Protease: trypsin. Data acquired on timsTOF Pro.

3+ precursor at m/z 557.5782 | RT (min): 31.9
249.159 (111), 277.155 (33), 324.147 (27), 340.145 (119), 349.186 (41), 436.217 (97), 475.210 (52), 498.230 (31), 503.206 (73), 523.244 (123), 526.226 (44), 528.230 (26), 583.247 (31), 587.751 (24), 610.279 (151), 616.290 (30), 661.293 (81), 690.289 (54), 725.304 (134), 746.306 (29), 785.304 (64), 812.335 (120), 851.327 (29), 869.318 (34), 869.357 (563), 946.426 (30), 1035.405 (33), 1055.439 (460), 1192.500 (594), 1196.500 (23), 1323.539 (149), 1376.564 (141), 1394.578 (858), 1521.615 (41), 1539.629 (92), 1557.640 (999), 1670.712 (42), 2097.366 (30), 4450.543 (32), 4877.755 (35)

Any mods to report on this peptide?
Negative.

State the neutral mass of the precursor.
1669.713 Da, obtained as 3 × (m/z − 1.00728).

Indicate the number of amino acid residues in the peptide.
Peptide length = 15 residues.

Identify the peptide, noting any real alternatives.
  IYAMHWGSDSSSSSR - 99%

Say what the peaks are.
249.159 a2
277.155 b2
324.147 internal-HW
340.145 internal-AMH
349.186 y3
436.217 y4
503.206 internal-YAMH
523.244 y5
526.226 internal-AMHW
528.230 y10^2
587.751 y11-H2O^2
610.279 y6
616.290 b5
725.304 y7
812.335 y8
869.357 y9
946.426 b8
1055.439 y10
1192.500 y11
1323.539 y12
1376.564 y13-H2O
1394.578 y13
1539.629 y14-H2O
1557.640 y14

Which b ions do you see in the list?
b2, b5 and b8.

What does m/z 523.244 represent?
m/z 523.244: y5, the last 5 residues (SSSSR), charge 1+.